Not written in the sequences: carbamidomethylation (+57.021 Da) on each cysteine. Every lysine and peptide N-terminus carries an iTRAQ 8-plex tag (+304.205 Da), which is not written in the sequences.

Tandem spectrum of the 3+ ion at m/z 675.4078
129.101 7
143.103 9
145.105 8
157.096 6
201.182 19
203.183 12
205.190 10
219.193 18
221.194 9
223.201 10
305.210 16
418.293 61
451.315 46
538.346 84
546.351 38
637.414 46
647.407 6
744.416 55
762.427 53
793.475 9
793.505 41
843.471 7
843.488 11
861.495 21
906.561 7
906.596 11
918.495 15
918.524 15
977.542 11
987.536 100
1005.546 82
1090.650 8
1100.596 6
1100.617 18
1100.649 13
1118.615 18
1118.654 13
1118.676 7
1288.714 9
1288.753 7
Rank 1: IQESVGSIIGVVSK
Assignment confidence: 0.99
Modifications: only the fixed ones
Chemical formula: C76[13C]14H158N22[15N]2O27
Calculated mass: 2023.2139 Da
Explained intensity: 77%
Cleavages seen: 12 of 13
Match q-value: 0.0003
From protein: Hydroxysteroid 17-beta dehydrogenase 4 (HSD17B4, A0ABI7YI61)
Order not shown by the fragments: E3-S4
What each peak is: b7-H2O = 987.536 | y2 = 538.346 | b7 = 1005.546 | b1 = 418.293 | b4-H2O = 744.416 | b4 = 762.427 | y3 = 637.414 | y1 = 451.315 | y5 = 793.505 | b2 = 546.351 | b5 = 861.495 | b8-H2O = 1100.617 | cleaved tag = 305.210 | b6 = 918.524 | y6 = 906.596 | b5-H2O = 843.488 | b10 = 1288.753 | internal VG-CO = 129.101 | internal VG = 157.096 | a3 = 647.407

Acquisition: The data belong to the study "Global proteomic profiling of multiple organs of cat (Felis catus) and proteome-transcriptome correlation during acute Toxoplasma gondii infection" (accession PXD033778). Source organism: Felis catus. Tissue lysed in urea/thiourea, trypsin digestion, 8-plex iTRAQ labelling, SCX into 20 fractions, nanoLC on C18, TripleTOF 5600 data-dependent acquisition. Conditions of this sample: time: 7 days post-infection. Cleaved with trypsin. For these measurements the instrument was TripleTOF 5600.